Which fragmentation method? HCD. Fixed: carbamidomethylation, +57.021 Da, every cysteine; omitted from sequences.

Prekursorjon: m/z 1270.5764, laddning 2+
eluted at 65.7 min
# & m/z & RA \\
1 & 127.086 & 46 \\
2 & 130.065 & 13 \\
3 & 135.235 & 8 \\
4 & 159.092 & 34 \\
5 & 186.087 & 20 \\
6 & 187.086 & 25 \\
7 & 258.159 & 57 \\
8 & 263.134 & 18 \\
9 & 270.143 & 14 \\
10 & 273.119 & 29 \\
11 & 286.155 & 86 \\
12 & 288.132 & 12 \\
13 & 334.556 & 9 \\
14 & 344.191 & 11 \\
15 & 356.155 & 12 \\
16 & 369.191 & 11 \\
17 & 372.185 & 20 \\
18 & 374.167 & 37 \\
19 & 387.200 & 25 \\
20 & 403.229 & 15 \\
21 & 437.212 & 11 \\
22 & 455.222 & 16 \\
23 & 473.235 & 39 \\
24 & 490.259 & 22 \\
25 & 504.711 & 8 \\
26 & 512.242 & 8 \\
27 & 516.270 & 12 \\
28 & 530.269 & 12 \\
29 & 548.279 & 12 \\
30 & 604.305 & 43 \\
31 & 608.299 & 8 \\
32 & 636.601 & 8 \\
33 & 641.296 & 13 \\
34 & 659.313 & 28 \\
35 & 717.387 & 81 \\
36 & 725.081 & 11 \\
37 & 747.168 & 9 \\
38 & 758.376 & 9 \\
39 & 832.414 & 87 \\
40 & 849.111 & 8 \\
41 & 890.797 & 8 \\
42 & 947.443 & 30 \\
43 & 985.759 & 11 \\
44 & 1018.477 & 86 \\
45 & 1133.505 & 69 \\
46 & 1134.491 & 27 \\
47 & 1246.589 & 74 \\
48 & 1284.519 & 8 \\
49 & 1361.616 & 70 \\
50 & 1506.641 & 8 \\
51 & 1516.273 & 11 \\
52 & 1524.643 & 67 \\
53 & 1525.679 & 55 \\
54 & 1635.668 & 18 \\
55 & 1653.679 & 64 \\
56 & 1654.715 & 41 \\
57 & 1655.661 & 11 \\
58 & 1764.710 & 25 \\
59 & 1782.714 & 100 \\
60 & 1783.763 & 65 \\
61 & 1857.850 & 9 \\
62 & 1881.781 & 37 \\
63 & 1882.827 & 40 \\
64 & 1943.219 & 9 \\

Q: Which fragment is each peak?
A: [(159.092, "Imm-W"), (186.087, "internal GQ"), (258.159, "a2"), (273.119, "internal SGQ"), (286.155, "b2"), (288.132, "internal WT"), (369.191, "b3-H2O"), (372.185, "internal SGQV"), (374.167, "internal TSGQ"), (387.200, "b3"), (403.229, "y3"), (473.235, "y4-NH3"), (490.259, "y4"), (604.305, "y5"), (659.313, "b6"), (717.387, "y6"), (758.376, "b7"), (832.414, "y7"), (947.443, "y8"), (1018.477, "y9"), (1133.505, "y10"), (1246.589, "y11"), (1361.616, "y12")]

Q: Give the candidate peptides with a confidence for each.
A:
1. VWTSGQVEEYDLDADDINSRVE (99%)

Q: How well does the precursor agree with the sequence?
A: Theoretical m/z 1270.5748; mass error +1.3 ppm.

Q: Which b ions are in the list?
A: b2, b3, b6 and b7.

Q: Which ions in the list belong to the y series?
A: y3, y4, y5, y6, y7, y8, y9, y10, y11 and y12.

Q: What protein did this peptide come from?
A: Aquaporin-1 (AQP1, P29972), residues 244 to 265.